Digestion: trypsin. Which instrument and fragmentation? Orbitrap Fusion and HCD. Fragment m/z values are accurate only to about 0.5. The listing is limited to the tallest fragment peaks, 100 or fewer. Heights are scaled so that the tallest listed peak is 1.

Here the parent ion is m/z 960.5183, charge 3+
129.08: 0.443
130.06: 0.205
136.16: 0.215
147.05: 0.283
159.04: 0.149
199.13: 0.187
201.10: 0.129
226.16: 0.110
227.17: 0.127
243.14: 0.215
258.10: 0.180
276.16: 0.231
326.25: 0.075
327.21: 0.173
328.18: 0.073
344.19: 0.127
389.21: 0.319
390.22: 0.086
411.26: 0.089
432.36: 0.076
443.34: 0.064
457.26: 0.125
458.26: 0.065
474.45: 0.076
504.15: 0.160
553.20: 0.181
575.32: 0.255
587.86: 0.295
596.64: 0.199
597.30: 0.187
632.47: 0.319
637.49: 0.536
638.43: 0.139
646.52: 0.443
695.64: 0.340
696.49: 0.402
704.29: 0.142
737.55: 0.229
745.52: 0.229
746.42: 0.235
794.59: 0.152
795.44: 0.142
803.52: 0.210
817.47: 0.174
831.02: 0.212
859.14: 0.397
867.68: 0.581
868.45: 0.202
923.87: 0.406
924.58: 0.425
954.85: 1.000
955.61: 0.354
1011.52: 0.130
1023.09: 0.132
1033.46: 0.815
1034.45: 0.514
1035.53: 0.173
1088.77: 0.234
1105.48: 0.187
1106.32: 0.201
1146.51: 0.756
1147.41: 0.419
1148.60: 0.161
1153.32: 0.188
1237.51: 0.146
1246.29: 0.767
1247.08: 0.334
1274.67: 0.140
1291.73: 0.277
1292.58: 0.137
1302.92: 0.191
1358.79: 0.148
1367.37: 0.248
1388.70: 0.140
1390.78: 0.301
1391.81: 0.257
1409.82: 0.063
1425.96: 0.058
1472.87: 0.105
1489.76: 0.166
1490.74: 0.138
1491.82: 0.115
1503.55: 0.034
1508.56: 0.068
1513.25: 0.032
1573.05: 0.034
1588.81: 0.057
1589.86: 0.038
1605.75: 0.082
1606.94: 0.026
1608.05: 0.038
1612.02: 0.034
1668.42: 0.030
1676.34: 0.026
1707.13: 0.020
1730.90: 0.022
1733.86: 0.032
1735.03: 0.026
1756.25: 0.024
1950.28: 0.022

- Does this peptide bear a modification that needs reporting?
  No.

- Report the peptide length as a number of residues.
  25 residues long.

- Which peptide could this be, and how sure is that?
  1. ILDDLRHLESVVTNKISEIEADLEK, firm, 99%

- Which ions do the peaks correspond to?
  129.08 y1-18; 147.05 y1; 199.13 a2; 227.17 b2; 258.10 y2-18; 276.16 y2; 389.21 y3; 390.22 y3 13C; 432.36 b7(2+); 457.26 b4; 504.15 y4; 575.32 y5; 597.30 b10(2+); 646.52 b11(2+); 695.64 b12(2+); 704.29 y6; 737.55 b13-18(2+); 745.52 y13(2+); 746.42 b13(2+); 794.59 b14-18(2+); 803.52 b14(2+); 817.47 y7; 867.68 b15(2+); 923.87 b16(2+); 954.85 p-18(3+); 1023.09 b18-18(2+); 1033.46 y9; 1034.45 y9 13C; 1088.77 b19(2+); 1105.48 b9; 1146.51 y10; 1147.41 y10 13C; 1153.32 b20(2+); 1246.29 b22(2+); 1274.67 y11; 1291.73 b11; 1292.58 b11 13C; 1302.92 b23(2+); 1367.37 b24(2+); 1388.70 y12; 1390.78 b12; 1391.81 b12 13C; 1489.76 y13; 1490.74 y13 13C; 1588.81 y14; 1589.86 y14 13C; 1605.75 b14; 1606.94 b14 13C; 1733.86 b15; 1735.03 b15 13C

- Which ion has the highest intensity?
  m/z 954.85 represents p-18(3+), namely the whole peptide after loss of water.

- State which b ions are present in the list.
  b2, b4, b7, b9, b10, b11, b12, b13, b14, b15, b16, b19, b20, b22, b23 and b24.

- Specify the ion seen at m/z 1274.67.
  For m/z 1274.67, the assignment is y11: the last 11 residues (KISEIEADLEK), charge 1+.